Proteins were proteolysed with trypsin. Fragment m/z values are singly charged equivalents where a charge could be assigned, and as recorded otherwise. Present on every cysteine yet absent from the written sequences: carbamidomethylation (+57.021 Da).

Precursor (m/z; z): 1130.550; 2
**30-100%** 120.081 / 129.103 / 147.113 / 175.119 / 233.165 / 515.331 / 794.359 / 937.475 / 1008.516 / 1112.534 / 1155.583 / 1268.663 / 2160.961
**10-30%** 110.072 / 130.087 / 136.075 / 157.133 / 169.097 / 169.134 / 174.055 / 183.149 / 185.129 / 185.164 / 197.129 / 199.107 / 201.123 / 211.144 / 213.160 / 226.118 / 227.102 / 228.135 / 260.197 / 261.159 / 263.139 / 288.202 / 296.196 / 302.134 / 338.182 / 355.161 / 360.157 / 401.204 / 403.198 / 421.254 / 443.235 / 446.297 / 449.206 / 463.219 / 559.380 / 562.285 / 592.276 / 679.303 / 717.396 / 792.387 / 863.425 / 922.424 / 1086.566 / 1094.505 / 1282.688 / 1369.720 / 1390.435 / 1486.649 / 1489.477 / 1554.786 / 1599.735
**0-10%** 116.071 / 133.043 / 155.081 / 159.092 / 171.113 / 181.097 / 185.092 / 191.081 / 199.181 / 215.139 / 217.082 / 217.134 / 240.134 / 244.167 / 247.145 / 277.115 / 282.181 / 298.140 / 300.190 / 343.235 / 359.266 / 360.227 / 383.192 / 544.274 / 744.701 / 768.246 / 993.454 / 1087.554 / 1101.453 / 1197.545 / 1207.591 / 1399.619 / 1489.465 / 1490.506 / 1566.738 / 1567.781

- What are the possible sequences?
  FISDVVLSSDGNYALSGSWDK (confidence 90%)

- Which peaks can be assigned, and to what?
  120.081 imm F
129.103 y1-H2O
130.087 y1-NH3
136.075 imm Y
147.113 y1
159.092 imm W
233.165 a2
261.159 b2
463.219 b4
544.274 b5-H2O
562.285 b5
592.276 y5
679.303 y6
792.387 y7
863.425 y8
1197.545 y11
1399.619 y13
1486.649 y14
1599.735 y15